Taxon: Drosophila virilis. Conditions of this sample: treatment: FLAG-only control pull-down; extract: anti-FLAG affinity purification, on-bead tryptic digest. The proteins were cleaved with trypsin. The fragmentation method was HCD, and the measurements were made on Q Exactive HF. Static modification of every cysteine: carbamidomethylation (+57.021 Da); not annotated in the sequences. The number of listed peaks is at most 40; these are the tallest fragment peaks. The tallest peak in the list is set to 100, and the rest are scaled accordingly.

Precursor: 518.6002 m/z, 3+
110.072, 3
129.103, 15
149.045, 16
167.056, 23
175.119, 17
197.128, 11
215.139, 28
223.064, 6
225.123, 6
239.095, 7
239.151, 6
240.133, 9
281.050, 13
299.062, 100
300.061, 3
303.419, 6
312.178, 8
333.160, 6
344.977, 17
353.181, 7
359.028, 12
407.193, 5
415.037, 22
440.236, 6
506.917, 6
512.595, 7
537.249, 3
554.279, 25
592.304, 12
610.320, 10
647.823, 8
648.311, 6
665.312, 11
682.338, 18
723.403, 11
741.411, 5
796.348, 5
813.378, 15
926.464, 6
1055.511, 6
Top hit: ELQKEIMQNQHR 99%
Molecular formula: C64H108N22O21S
Calculated mass: 1552.7780 Da
Error: +0.5 ppm
Share of listed intensity explained: 45%
Cleavages seen: 9 of 11
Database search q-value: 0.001
Protein match: SANT domain-containing protein (Dvir\GJ16605, A0A0Q9W733)
Residues: 2268-2279
Protein's organism: Drosophila virilis
Measured neutral mass: 1552.779 Da
Residues whose order the peaks leave open: E1-Q3
Ion assignments:
ion	m/z
y_1	175.12
y_2	312.18
y_3	440.24
y_4	554.28
y_5	682.34
y_6	813.38
y_6(2+)	407.19
y_7	926.46
y_8	1055.51
y_9(2+)	592.30
b_6	741.41
y_4-NH3	537.25
y_5-NH3	665.31
y_5-NH3(2+)	333.16
y_6-NH3	796.35
y_10-NH3(2+)	647.82
b_2-H2O	225.12
b_3-H2O	353.18
b_5-H2O	610.32
b_6-H2O	723.40
a_2	215.14
prec-H2O(3+)	512.60
imm. H	110.07